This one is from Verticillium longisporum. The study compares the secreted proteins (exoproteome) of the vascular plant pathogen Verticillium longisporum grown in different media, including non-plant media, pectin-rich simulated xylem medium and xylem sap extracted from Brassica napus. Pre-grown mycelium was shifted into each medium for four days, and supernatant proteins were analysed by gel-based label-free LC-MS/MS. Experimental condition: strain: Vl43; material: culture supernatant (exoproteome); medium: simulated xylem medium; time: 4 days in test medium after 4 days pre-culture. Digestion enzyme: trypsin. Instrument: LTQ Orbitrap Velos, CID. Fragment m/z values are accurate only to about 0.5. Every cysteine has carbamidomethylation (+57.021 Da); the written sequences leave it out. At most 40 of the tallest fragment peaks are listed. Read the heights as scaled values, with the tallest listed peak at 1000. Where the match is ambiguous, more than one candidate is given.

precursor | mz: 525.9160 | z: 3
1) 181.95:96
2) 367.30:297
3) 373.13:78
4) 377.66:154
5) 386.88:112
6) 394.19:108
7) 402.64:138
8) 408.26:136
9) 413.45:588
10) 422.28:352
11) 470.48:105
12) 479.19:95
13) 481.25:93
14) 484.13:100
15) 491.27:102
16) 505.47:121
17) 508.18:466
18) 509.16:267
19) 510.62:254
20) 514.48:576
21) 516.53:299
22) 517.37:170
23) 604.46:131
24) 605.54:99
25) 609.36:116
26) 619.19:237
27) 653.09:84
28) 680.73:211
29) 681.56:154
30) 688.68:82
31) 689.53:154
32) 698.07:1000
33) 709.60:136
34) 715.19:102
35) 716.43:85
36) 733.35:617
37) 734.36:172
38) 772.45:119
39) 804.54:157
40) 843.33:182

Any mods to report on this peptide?
No, nothing to report.

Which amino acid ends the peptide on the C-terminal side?
Tyrosine, Y.

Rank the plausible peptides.
GTLHVTYANNHWY
Confidence in the match: 0.99

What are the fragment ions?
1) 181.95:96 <y_1>
2) 367.30:297 <y_5^2>
3) 373.13:78 <?>
4) 377.66:154 <?>
5) 386.88:112 <b_7^2>
6) 394.19:108 <?>
7) 402.64:138 <y_6^2>
8) 408.26:136 <?>
9) 413.45:588 <b_8-18^2>
10) 422.28:352 <b_8^2>
11) 470.48:105 <b_9-18^2>
12) 479.19:95 <b_9^2>
13) 481.25:93 <?>
14) 484.13:100 <y_7^2>
15) 491.27:102 <?>
16) 505.47:121 <y_3>
17) 508.18:466 <b_5>
18) 509.16:267 <?>
19) 510.62:254 <?>
20) 514.48:576 <?>
21) 516.53:299 <?>
22) 517.37:170 <?>
23) 604.46:131 <?>
24) 605.54:99 <?>
25) 609.36:116 <b_6>
26) 619.19:237 <y_4>
27) 653.09:84 <y_10^2>
28) 680.73:211 <?>
29) 681.56:154 <?>
30) 688.68:82 <?>
31) 689.53:154 <?>
32) 698.07:1000 <b_12^2>
33) 709.60:136 <y_11^2>
34) 715.19:102 <?>
35) 716.43:85 <?>
36) 733.35:617 <y_5>
37) 734.36:172 <y_5 isotope>
38) 772.45:119 <b_7>
39) 804.54:157 <y_6>
40) 843.33:182 <b_8>